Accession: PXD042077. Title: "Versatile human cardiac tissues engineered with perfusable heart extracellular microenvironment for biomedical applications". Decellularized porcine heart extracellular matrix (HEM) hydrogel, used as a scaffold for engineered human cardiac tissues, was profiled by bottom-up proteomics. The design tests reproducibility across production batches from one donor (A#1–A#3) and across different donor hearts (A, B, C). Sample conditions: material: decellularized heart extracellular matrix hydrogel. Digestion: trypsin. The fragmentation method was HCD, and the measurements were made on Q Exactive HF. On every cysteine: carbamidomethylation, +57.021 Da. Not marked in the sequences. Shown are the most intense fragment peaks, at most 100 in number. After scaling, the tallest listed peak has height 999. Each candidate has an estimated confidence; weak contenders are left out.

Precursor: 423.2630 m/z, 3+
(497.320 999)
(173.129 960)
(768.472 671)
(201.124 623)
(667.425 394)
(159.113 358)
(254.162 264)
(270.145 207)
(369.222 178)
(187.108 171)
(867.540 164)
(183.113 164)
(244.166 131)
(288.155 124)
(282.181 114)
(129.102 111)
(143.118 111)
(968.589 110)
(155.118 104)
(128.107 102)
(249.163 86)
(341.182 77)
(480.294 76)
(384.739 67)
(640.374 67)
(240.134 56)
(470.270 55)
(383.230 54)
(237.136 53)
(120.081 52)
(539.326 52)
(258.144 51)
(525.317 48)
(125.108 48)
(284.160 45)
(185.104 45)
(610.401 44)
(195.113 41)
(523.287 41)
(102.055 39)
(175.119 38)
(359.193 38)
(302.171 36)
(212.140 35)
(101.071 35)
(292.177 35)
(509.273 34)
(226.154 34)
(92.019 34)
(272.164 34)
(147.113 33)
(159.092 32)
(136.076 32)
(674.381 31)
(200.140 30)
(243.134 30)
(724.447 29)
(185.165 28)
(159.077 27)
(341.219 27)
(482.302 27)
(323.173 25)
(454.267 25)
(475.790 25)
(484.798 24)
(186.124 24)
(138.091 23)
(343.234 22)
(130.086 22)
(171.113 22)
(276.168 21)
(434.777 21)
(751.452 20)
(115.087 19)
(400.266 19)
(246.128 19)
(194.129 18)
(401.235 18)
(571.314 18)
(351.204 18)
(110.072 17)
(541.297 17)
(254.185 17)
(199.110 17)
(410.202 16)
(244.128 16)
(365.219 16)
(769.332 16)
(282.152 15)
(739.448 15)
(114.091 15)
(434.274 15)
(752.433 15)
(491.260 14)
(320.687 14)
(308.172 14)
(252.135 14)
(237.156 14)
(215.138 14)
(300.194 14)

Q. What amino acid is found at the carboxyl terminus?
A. K, lysine.

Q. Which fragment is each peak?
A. y1-H2O = 129.102, y1-NH3 = 130.086, int GI-CO = 143.118, y1 = 147.113, int TG = 159.077, int SV-CO = 159.113, int GI = 171.113, a2 = 173.129, b2-H2O = 183.113, int SV = 187.108, b2 = 201.124, y2-H2O = 226.154, int VTG-H2O = 240.134, y2 = 244.166, y4^2+ = 249.163, int PR = 254.162, int VTG = 258.144, int SVT-H2O = 270.145, b3-H2O = 282.181, int TVT-H2O = 284.160, int SVT = 288.155, b3 = 300.194, int TVT = 302.171, int TVTG = 359.193, b4-H2O = 383.230, y7^2+ = 384.739, y3 = 400.266, b4 = 401.235, y8^2+ = 434.274, y9-H2O^2+ = 475.790, y4-NH3 = 480.294, b5-H2O = 482.302, y9^2+ = 484.798, y4 = 497.320, y5 = 610.401, y6 = 667.425, y7-NH3 = 751.452, y7 = 768.472, y8 = 867.540, y9 = 968.589

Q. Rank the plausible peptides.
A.
1. LSVTVTGIPRPK (99%)